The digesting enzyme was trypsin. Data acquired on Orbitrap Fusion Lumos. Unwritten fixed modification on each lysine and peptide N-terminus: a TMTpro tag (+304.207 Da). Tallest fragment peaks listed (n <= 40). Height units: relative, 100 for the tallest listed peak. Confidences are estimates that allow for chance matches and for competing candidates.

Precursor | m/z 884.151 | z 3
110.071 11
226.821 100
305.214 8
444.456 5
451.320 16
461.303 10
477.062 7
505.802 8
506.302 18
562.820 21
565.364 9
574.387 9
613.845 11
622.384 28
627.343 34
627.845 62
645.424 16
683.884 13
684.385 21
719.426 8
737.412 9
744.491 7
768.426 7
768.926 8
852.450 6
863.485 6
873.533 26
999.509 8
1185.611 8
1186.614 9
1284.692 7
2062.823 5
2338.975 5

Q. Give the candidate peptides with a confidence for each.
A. {"GVLAVEHNELVSVDFN[+0.9840]GNK": 0.99}

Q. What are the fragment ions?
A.
- 110.07: Imm-H
- 305.21: whole tag
- 451.32: y1
- 461.30: b2
- 505.80: b7++
- 562.82: b8++
- 565.36: y2
- 574.39: b3
- 622.38: y3
- 627.34: b9++
- 645.42: b4
- 683.88: b10++
- 684.39: b10++ M+1
- 737.41: y4
- 744.49: b5
- 768.43: b12-NH3++
- 768.93: b12-NH3++ M+1
- 873.53: b6
- 999.51: y6
- 1185.61: y8
- 1186.61: y8 M+1
- 1284.69: y9

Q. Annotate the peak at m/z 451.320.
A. m/z 451.320: y1, the last residue (K), charge 1+.

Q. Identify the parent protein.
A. Glyceraldehyde-3-phosphate dehydrogenase (gapdh, Q6MP20), residues 271 to 289.

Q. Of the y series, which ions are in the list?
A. y1, y2, y3, y4, y6, y8 and y9.